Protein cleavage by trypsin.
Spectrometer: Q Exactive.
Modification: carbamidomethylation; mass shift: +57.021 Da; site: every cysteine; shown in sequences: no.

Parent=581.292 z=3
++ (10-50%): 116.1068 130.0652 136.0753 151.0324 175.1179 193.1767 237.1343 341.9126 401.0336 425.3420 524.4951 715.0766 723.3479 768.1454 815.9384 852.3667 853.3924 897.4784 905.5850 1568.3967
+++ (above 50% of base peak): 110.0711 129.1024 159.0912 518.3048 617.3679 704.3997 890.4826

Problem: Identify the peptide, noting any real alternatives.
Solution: HVLDNSGEWSVTK[GG]R
Chance of being right: 0.99

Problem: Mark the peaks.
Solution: imm(H) (110.0711), imm(W) (159.0912), y1+ (175.1179), b2+ (237.1343), y3+ (518.3048), y4+ (617.3679), y5+ (704.3997), b7+ (723.3479), y6+ (890.4826)

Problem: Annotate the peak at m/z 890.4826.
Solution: The ion at m/z 890.4826 is y6+, corresponding to the last 6 residues (WSVTKR), charge 1+.